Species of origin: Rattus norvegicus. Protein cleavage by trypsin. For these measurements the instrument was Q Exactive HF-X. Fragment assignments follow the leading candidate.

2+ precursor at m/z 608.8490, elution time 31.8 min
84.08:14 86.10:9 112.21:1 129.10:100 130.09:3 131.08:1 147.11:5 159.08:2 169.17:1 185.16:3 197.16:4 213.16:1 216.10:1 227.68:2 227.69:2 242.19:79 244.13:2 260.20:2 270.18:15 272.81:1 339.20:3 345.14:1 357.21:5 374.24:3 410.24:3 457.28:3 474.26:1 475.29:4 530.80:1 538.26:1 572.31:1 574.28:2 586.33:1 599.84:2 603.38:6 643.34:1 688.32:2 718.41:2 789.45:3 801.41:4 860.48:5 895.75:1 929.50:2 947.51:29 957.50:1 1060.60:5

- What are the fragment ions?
  147.11 y1+, 260.20 y2+, 374.24 y3+, 475.29 y4+, 603.38 y5+, 718.41 y6+, 789.45 y7+, 860.48 y8+, 947.51 y9+, 474.26 y9++, 1060.60 y10+, 530.80 y10++, 270.18 b2+, 357.21 b3+, 957.50 b9+, 130.09 y1-NH3+, 457.28 y4-H2O+, 929.50 y9-H2O+, 339.20 b3-H2O+, 410.24 b4-H2O+, 129.10 a1+, 242.19 a2+, 599.84 parent-H2O++, 131.08 internal-SA-CO, 159.08 internal-SA, 216.10 internal-TN, 244.13 internal-DK, 345.14 internal-SAAD, 84.08 immonium K-NH3, 86.10 immonium L/I

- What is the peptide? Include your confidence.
  [+57.0215]-VLSAADKTNIK
ID confidence: high

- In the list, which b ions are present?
  b2, b3 and b9.

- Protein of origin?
  Hemoglobin alpha, adult chain 3 (Hba-a3, Q63910), residues 2 to 12; it is shared, with other genes numbering 2.

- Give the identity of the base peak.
  m/z 129.10, ion a1+, the first residue (V), charge 1+, minus CO.